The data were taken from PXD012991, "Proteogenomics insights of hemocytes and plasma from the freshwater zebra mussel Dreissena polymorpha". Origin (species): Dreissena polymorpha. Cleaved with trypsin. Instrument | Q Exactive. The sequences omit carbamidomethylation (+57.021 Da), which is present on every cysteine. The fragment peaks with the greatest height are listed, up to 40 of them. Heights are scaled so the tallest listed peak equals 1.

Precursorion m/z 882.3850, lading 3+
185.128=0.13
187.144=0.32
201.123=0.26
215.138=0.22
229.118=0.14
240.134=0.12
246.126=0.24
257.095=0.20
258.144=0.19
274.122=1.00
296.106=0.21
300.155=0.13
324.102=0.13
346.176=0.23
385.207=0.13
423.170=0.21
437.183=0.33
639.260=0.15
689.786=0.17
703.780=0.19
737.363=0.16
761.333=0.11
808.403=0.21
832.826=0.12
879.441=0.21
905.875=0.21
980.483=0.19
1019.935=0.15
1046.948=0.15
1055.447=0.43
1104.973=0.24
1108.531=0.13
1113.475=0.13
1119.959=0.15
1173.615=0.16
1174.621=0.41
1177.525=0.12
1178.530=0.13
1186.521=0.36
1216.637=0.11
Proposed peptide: no confident match
Observed mass: 2644.133 Da